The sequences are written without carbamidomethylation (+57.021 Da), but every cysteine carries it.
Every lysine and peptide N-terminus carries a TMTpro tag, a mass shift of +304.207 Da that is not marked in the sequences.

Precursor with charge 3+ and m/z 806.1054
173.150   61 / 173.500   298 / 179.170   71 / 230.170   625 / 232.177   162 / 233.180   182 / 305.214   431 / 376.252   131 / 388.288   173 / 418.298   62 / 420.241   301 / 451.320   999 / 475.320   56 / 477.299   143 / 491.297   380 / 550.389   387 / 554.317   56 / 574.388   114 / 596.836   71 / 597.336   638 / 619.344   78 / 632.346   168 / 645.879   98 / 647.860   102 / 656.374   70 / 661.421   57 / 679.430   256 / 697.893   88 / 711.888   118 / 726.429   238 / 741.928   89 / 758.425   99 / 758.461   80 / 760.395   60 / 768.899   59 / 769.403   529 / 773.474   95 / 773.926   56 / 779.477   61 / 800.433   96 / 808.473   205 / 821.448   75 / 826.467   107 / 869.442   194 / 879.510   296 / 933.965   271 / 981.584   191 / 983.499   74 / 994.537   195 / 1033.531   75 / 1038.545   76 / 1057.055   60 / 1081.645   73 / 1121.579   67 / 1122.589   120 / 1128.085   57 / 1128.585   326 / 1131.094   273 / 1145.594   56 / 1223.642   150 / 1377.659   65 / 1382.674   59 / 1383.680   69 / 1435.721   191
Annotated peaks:
451.320 y1
597.336 b5(2+)
769.403 b8(2+)
305.214 intact tag
550.389 y2
491.297 b3(2+)
420.241 b1
879.510 y5
933.965 b11(2+)
679.430 y3
808.473 y4
994.537 y6
869.442 b10(2+)
981.584 b3
1435.721 y10
1223.642 y8
1122.589 y7
711.888 b7(2+)
647.860 b6(2+)
800.433 precursor-NH3(3+)
983.499 b12(2+)
760.395 b8-H2O(2+)
661.421 y3-H2O
Plausible peptides: {"DKEPDTQDAEEVK": 0.99}
Chemical formula: C85[13C]21H173N19[15N]6O37; Error: -0.3 ppm; Intensity explained: 56%; Protein: Kinesin heavy chain isoform 5A (Kif5a, Q6QLM7); Location: 684-696; Organism: Rattus norvegicus; Residues the ladder does not order: K2-E3, P4-D5

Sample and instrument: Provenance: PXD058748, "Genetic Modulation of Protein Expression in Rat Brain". The sample originates from Rattus norvegicus. Experimental condition: material: whole brain. Proteins were subjected to digestion with trypsin. These are HCD spectra acquired on Orbitrap Fusion.